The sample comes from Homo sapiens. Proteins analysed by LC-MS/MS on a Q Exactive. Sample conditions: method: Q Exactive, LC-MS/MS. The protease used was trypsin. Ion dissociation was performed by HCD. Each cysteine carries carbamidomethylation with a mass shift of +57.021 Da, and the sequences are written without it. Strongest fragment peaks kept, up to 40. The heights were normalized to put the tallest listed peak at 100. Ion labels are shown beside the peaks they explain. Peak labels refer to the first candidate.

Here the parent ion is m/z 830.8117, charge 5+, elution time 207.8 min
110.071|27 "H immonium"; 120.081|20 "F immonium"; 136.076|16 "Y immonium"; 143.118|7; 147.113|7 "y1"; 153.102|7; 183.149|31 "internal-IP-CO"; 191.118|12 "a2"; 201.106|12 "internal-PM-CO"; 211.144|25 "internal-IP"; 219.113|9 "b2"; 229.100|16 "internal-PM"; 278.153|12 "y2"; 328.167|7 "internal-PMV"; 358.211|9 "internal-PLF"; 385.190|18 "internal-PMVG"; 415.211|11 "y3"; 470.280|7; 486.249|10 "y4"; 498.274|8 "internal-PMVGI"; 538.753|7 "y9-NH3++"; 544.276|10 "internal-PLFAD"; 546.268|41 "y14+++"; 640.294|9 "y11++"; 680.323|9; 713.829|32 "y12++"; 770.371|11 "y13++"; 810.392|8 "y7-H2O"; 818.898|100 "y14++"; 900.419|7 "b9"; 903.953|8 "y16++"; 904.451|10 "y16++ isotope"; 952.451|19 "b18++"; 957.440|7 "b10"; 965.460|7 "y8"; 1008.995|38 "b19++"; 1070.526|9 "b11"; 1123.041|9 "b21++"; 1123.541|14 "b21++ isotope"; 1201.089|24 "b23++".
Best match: AFITHGGTN[Deamidated]GIYEAIYHGIPMVGIPLFADQHDNIAHMK, 90%
Modified residues: deamidation on N9 | Mass error: -0.5 ppm | Intensity explained: 95% | Bonds covered: 18 of 37